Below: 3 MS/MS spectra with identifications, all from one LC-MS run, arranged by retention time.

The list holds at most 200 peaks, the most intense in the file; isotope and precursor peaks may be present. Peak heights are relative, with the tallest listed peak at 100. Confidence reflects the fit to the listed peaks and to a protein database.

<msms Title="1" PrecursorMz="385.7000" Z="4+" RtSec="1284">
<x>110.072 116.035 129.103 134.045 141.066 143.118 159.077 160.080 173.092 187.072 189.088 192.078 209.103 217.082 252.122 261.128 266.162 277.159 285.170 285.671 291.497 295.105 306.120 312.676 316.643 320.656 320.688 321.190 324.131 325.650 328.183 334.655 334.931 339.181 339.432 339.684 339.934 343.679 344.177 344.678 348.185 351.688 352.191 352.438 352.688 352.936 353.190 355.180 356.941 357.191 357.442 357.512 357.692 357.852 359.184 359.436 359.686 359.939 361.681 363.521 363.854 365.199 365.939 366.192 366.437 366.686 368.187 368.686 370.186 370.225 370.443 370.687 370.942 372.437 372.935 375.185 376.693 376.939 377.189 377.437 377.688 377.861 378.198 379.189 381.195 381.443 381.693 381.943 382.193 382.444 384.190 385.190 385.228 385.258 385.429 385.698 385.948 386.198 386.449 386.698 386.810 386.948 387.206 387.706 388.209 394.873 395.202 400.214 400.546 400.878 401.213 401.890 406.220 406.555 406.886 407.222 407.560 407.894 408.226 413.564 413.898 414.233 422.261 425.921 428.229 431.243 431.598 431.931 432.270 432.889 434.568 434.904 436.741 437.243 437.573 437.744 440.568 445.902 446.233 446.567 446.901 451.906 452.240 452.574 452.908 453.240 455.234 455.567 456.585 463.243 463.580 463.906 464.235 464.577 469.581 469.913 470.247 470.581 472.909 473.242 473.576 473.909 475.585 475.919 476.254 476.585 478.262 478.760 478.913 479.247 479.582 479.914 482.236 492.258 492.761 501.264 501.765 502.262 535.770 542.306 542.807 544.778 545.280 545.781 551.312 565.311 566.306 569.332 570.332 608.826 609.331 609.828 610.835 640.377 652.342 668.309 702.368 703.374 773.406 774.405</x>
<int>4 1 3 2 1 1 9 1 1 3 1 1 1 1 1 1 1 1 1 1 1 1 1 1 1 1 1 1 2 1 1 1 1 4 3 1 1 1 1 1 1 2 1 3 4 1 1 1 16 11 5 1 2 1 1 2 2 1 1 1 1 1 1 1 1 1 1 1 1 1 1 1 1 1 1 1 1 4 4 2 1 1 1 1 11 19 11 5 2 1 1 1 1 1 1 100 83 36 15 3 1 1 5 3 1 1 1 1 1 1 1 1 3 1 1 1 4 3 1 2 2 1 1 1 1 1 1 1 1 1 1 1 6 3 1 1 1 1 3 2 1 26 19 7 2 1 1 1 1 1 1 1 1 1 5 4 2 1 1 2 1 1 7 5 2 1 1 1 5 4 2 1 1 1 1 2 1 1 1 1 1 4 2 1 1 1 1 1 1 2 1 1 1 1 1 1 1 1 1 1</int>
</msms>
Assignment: DAHKSEVAHRFKD
How sure: near certain, 99%
Next best: -
Modifications: none
Organism: Homo sapiens
Order not fixed by the main ion series: F11-K12
Explained peaks: imm(H) (110.072), y1-H2O (116.035), y1 (134.045), a2 (159.077), a2 isotope (160.080), b2 (187.072), int(SE-CO) (189.088), int(AH) (209.103), int(SE) (217.082), b5-H2O++ (261.128), int(HK) (266.162), y7+++ (291.497), b3-H2O (306.120), b3 (324.131), b6-H2O++ (325.650), b6++ (334.655), y11++++ (339.181), y11++++ isotope (339.432), y11++++ 2nd isotope (339.684), y11++++ 3rd isotope (339.934), y5++ (351.688), y5++ isotope (352.191), y12++++ (356.941), y12++++ isotope (357.191), y12++++ 2nd isotope (357.442), y12++++ 3rd isotope (357.692), y9+++ (363.521), y9+++ isotope (363.854), b7-H2O++ (375.185), b10+++ (377.861), y6-H2O++ (378.198), p-H2O++++ (381.195), p-NH3++++ (381.443), p-NH3++++ isotope (381.693), p-NH3++++ 2nd isotope (381.943), p-NH3++++ 3rd isotope (382.193), p++++ (385.698), p++++ isotope (385.948), p++++ 2nd isotope (386.198), p++++ 3rd isotope (386.449), y10+++ (406.220), y10+++ isotope (406.555), y10+++ 2nd isotope (406.886), y10+++ 3rd isotope (407.222), y7-NH3++ (428.229), int(RFK) (432.270), y7++ (436.741), y7++ isotope (437.243), y7++ 2nd isotope (437.744), y11+++ (451.906), y11+++ isotope (452.240), y11+++ 2nd isotope (452.574), y11+++ 3rd isotope (452.908), b12+++ (469.581), b12+++ isotope (469.913), b12+++ 2nd isotope (470.247), b12+++ 3rd isotope (470.581), y12+++ (475.585), y12+++ isotope (475.919), y12+++ 2nd isotope (476.254), y12+++ 3rd isotope (476.585), int(HKSE) (482.236), y8-H2O++ (492.258), y8-H2O++ isotope (492.761), y8++ (501.264), y8++ isotope (501.765), y8++ 2nd isotope (502.262), y9-H2O++ (535.770), y9++ (544.778), y9++ isotope (545.280), y9++ 2nd isotope (545.781), y4 (565.311), int(HRFK) (569.332), int(HRFK) isotope (570.332), y10++ (608.826), y10++ isotope (609.331), y10++ 2nd isotope (609.828), y5 (702.368), y5 isotope (703.374), y6 (773.406), y6 isotope (774.405)

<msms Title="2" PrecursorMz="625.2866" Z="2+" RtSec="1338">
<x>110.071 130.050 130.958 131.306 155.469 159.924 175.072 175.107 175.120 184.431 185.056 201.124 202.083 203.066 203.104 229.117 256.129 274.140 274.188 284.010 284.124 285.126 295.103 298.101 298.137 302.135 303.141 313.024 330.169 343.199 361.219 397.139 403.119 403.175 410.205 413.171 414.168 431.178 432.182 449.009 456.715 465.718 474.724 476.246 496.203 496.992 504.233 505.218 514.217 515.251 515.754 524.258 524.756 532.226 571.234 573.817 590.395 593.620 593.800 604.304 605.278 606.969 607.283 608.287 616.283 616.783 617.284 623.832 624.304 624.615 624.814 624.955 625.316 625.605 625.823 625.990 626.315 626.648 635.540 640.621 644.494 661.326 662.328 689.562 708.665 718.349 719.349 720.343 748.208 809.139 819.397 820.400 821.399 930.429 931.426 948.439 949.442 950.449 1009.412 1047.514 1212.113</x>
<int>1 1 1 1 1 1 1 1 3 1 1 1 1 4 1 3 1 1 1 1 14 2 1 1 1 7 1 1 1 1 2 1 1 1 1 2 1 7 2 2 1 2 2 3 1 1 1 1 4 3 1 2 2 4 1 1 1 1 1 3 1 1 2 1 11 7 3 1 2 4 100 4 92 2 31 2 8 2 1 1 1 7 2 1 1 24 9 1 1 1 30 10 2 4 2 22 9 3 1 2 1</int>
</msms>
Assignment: DSVETGGQDSVR
How sure: near certain, 99%
Next best: -
Modifications: none
Organism: Homo sapiens
Order not fixed by the main ion series: D1-S2
Explained peaks: a2 (175.072), y1 (175.120), b2-H2O (185.056), int(VE-CO) (201.124), b2 (203.066), int(VE) (229.117), a3 (274.140), y2 (274.188), b3-H2O (284.124), b3-H2O isotope (285.126), b3 (302.135), b3 isotope (303.141), int(VET) (330.169), y3 (361.219), y8++ (410.205), b4-H2O (413.171), b4 (431.178), b4 isotope (432.182), y9-H2O++ (465.718), y9++ (474.724), y4 (476.246), a5 (504.233), b5-H2O (514.217), y10-H2O++ (515.251), y10-H2O++ isotope (515.754), y10++ (524.258), y10++ isotope (524.756), b5 (532.226), b6-H2O (571.234), y5 (604.304), p-H2O++ (616.283), p-H2O++ isotope (616.783), p-H2O++ 2nd isotope (617.284), y6 (661.326), y6 isotope (662.328), y7 (718.349), y7 isotope (719.349), y8 (819.397), y8 isotope (820.400), y8 2nd isotope (821.399), y9-H2O (930.429), y9-H2O isotope (931.426), y9 (948.439), y9 isotope (949.442), y9 2nd isotope (950.449), y10 (1047.514)

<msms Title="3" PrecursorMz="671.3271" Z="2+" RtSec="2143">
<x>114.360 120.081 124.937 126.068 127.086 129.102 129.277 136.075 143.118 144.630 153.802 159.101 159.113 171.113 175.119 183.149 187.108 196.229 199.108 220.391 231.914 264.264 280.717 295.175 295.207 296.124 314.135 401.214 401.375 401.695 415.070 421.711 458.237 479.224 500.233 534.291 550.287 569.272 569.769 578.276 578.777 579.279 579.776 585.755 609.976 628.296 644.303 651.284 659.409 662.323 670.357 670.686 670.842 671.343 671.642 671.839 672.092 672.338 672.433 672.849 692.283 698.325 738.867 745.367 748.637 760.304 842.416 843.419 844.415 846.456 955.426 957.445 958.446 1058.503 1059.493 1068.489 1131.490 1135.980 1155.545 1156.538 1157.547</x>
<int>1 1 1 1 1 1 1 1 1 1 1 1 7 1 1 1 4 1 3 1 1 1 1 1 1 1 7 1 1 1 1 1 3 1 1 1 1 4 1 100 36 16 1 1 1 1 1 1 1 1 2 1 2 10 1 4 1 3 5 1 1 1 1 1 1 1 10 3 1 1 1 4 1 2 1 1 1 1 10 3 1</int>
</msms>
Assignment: SVPTDPTWGPER
How sure: very likely, 90%
Next best: -
Modifications: none
Organism: Homo sapiens
Order not fixed by the main ion series: S1-V2, P3-T4, T7-W8, P10-E11
Explained peaks: a2 (159.113), int(PT-CO) (171.113), y1 (175.119), b2 (187.108), int(PT) (199.108), int(PTD-H2O) (296.124), int(PTD) (314.135), y3 (401.214), y7++ (421.711), y4 (458.237), y8++ (479.224), b5 (500.233), y10-H2O++ (569.272), y10-H2O++ isotope (569.769), y10++ (578.276), y10++ isotope (578.777), y10++ 2nd isotope (579.279), y10++ 3rd isotope (579.776), p-H2O++ (662.323), y6 (745.367), y7 (842.416), y7 isotope (843.419), y7 2nd isotope (844.415), y8 (957.445), y8 isotope (958.446), y10 (1155.545), y10 isotope (1156.538), y10 2nd isotope (1157.547)

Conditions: In terms of species, the sample is from Homo sapiens. Fragmentation technique: HCD.